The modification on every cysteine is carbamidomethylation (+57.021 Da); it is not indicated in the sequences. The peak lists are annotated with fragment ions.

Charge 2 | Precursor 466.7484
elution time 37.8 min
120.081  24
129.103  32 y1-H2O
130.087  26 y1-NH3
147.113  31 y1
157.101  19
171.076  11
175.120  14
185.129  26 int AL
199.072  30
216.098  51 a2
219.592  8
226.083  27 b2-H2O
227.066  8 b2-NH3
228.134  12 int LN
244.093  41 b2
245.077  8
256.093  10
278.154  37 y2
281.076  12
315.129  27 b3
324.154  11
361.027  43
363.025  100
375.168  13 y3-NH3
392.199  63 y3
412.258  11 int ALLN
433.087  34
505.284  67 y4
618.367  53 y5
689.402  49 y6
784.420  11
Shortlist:
* NEALLNMK 99%
Mods: none | Explained intensity: 63% | Bonds covered: 6 of 7 | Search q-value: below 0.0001 | Measured neutral mass: 931.482 Da

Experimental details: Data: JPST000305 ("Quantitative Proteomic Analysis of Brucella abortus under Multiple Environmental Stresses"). The sample under study is from Brucella abortus. Enzyme: trypsin. Acquisition was done on Q Exactive.